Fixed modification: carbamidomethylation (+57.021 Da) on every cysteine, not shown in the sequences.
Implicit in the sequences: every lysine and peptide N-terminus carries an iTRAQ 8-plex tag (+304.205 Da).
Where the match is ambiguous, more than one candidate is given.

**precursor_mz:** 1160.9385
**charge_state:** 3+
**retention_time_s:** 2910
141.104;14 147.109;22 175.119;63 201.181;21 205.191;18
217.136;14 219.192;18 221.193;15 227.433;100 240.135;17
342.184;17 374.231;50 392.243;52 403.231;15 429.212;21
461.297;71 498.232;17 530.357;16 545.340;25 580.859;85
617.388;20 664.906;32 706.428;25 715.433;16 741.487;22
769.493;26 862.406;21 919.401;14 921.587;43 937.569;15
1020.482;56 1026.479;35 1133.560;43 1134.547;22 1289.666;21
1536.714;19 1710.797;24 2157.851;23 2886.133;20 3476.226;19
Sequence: SPKPAAPATPPFSSSCGVLGTGLCELDR
Match probability: 99%
Also possible: -
PTMs: only the fixed ones | Intensity explained: 59% | Backbone bonds with an ion: 14 of 27 | Protein: Transforming growth factor beta-1-induced transcript 1 protein (TGFB1I1, A0A8C2RAE5) | Organism: Capra hircus | Precursor neutral mass: 3479.794 Da | Order not shown by the fragments: P2-K3, P4-A5, P7-A8, P10-F12, S15-C16, G17-V18, G20-T21, G22-E25, L26-D27
Identified fragments:
| m/z | ion |
|---|---|
| 580.859 | b6^2 |
| 461.297 | b3^2 |
| 175.119 | y1 |
| 1020.482 | y9 |
| 392.243 | b1 |
| 921.587 | b3 |
| 1133.560 | y10 |
| 1026.479 | y19^2 |
| 664.906 | b8^2 |
| 706.428 | b9-18^2 |
| 545.340 | b5^2 |
| 1710.797 | y16 |
| 1289.666 | y12 |
| 429.212 | PPFS internal |
| 862.406 | y7 |
| 1536.714 | y14 |
| 240.135 | PAA internal |
| 530.357 | PK internal |
| 715.433 | b9^2 |
| 403.231 | y3 |

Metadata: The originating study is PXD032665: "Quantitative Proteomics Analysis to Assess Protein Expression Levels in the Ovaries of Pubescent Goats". Organism(s): Capra hircus. Experimental condition: strain: Anhui white goat; material: ovary; itraq mix: prepubertal and pubertal ovaries. Proteins were subjected to digestion with trypsin. The measurements were made on Q Exactive HF.